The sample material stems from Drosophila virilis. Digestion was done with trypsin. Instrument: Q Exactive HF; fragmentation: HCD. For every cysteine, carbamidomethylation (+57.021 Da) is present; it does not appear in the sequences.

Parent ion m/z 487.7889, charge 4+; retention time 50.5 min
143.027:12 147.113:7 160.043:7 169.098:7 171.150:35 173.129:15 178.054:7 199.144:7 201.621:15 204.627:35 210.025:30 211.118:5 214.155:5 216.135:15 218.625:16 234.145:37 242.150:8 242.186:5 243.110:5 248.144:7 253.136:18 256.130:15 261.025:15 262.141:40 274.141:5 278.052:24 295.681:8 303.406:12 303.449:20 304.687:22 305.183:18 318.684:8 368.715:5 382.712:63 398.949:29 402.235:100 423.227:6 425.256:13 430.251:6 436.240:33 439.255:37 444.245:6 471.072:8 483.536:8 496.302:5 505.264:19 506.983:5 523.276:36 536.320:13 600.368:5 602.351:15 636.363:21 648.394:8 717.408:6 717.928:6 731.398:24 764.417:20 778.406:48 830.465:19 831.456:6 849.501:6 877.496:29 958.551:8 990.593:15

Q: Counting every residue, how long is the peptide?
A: The peptide is 18 residues long.

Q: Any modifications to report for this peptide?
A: Negative.

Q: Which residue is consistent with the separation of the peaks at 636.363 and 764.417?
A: A gap of 128.054 fits glutamine (Q), residue mass 128.059.

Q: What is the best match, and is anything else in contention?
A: ARAHSIQIIKVESIPASK (0.99)

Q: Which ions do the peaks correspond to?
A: 147.11: y(1); 169.10: internal-PA; 201.62: y(4)++; 211.12: b(2)-NH3; 214.16: internal-IQ-CO; 216.14: y(2)-H2O; 218.63: b(4)++; 234.15: y(2); 242.15: internal-IQ; 242.19: internal-IK; 253.14: b(5)-H2O++; 256.13: internal-PAS; 262.14: b(5)++; 305.18: y(3); 318.68: b(6)++; 382.71: b(7)++; 402.24: y(4); 430.25: b(8)-H2O++; 436.24: b(4); 439.26: b(8)++; 444.25: internal-KVES; 483.54: prec-NH3++++; 505.26: b(5)-H2O; 523.28: b(5); 536.32: y(10)++; 600.37: b(11)-H2O++; 602.35: y(6); 636.36: b(6); 648.39: y(12)-NH3++; 717.41: b(13)++; 731.40: y(7); 764.42: b(7); 830.47: y(8); 849.50: b(16)-NH3++; 877.50: b(8); 958.55: y(9); 990.59: b(9)

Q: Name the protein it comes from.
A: 60S ribosomal protein L18a (Dvir\GJ20900, B4LQ31), residues 119 to 136.